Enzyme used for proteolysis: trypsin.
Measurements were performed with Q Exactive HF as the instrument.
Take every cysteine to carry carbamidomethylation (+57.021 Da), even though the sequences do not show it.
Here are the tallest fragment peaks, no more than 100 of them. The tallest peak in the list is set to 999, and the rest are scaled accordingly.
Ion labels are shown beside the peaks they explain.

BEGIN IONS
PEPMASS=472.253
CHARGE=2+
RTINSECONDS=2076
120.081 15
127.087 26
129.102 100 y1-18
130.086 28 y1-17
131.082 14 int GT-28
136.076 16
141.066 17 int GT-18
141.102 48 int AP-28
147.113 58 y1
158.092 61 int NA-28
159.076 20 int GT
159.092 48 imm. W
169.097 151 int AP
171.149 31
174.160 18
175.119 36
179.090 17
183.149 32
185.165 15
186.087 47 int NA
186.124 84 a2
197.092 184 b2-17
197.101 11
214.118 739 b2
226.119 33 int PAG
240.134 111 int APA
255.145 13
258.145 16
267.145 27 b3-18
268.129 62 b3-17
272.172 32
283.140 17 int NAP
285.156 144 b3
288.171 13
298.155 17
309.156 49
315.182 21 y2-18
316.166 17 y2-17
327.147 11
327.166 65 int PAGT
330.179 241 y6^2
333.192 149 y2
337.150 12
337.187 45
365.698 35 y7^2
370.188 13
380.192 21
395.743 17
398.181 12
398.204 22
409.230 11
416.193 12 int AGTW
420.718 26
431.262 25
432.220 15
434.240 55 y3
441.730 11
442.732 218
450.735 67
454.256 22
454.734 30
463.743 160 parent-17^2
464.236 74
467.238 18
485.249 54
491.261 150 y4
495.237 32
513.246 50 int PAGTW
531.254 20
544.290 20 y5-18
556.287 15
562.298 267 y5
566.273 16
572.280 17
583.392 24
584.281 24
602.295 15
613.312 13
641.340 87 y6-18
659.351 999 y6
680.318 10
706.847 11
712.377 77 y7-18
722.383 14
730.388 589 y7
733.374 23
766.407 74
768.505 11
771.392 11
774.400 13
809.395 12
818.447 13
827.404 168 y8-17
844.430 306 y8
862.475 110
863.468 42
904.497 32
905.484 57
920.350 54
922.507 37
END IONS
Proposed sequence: VNAPAGTWK (prob. 0.99)
Monoisotopic mass: 942.4923 Da
Intensity explained: 75%
Bond coverage: 8 of 8
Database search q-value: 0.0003
Neutral mass: 942.491 Da
Order not fixed by the main ion series: none